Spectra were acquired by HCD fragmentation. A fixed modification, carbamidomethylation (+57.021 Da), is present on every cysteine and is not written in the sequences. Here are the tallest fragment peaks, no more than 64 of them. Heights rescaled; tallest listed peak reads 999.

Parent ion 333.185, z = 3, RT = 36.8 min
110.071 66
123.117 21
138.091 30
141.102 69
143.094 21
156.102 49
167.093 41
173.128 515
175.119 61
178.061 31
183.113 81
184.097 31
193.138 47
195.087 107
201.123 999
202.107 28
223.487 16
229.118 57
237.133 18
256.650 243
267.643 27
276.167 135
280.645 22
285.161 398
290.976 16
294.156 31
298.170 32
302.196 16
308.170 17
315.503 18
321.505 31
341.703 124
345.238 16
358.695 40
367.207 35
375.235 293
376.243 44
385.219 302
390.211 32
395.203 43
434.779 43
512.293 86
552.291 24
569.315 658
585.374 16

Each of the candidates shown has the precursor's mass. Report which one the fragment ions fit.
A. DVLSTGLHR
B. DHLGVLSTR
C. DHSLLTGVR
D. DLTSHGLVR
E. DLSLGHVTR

Option E. Match counts for b and y ions: 1 for A, 2 for B, 1 for C, 3 for D and 10 for E.

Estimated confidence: 99%
Fragment annotation: immonium H 110.071; int(GH-CO) 167.093; y1 175.119; int(GH) 195.087; a2 201.123; b2 229.118; int(HV) 237.133; y4^2 256.650; y2 276.167; y5^2 285.161; int(GHV) 294.156; int(LGH) 308.170; y6^2 341.703; y3 375.235; y7^2 385.219; int(SLGH) 395.203; y4 512.293; y5-NH3 552.291; y5 569.315